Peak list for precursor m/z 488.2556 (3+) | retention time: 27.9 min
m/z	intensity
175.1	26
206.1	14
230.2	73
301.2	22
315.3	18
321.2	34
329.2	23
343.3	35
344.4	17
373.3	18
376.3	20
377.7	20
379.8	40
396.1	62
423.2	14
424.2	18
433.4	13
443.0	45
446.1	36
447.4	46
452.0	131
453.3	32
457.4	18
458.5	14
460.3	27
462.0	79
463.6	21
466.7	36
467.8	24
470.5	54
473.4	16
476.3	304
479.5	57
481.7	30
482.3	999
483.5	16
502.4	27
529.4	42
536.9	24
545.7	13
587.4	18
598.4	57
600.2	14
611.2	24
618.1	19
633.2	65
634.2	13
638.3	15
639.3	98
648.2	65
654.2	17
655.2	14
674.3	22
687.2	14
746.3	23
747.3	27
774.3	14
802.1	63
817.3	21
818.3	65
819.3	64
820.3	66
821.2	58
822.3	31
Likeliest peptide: (+229.16)-LSPAC(+57.02)SGTSTPR 99%
Modified residues: a TMT 6/10/11-plex tag on the N-terminus and carbamidomethylation on C5 | Calculated monoisotopic mass: 1461.7449 Da | Share of listed intensity explained: 37% | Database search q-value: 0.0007 | Neutral mass: 1461.745 Da | Order not fixed by the main ion series: S2-A4, C5-G7, S9-P11
Identified fragments:
175.1	26	y1
206.1	14	?
230.2	73	?
301.2	22	?
315.3	18	?
321.2	34	?
329.2	23	?
343.3	35	b1
344.4	17	?
373.3	18	?
376.3	20	?
377.7	20	?
379.8	40	?
396.1	62	?
423.2	14	?
424.2	18	?
433.4	13	?
443.0	45	?
446.1	36	?
447.4	46	?
452.0	131	b7²⁺
453.3	32	?
457.4	18	?
458.5	14	?
460.3	27	y4
462.0	79	?
463.6	21	?
466.7	36	?
467.8	24	?
470.5	54	?
473.4	16	?
476.3	304	?
479.5	57	?
481.7	30	?
482.3	999	prec-H2O³⁺
483.5	16	?
502.4	27	?
529.4	42	?
536.9	24	?
545.7	13	?
587.4	18	?
598.4	57	b4
600.2	14	?
611.2	24	?
618.1	19	?
633.2	65	?
634.2	13	?
638.3	15	?
639.3	98	?
648.2	65	?
654.2	17	?
655.2	14	?
674.3	22	?
687.2	14	?
746.3	23	?
747.3	27	?
774.3	14	?
802.1	63	?
817.3	21	?
818.3	65	?
819.3	64	?
820.3	66	?
821.2	58	?
822.3	31	?

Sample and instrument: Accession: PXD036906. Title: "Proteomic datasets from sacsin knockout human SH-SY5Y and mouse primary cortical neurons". The sample originates from Mus musculus. Digestion protease: trypsin. Peptide fragmentation: CID. Fragments were measured at unit resolution, so match them within 0.5 m/z.